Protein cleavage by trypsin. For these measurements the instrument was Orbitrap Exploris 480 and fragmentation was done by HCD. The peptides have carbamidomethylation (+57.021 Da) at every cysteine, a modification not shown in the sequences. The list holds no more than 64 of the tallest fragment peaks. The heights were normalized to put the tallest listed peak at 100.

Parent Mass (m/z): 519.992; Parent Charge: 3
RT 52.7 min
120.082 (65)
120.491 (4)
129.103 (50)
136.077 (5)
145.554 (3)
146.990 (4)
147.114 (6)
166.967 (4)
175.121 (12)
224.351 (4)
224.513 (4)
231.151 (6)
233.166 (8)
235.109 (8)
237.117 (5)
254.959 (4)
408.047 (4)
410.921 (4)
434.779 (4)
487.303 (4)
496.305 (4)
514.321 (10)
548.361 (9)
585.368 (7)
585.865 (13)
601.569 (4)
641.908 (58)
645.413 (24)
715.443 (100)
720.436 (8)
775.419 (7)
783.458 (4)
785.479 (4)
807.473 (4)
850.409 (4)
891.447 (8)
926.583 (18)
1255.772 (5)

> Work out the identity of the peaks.
120.082 F immonium, 175.121 y1, 514.321 precursor-NH3 3+, 548.361 y4, 585.368 y10 2+, 641.908 y11 2+, 645.413 y5, 715.443 y12 2+, 783.458 b7-NH3, 926.583 y8

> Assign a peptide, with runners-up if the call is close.
KFLSRPALPFILR
Posterior probability: 0.99

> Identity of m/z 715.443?
m/z 715.443 = y12 2+; the last 12 residues (FLSRPALPFILR), charge 2+.

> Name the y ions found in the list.
y1, y4, y5, y8, y10, y11 and y12.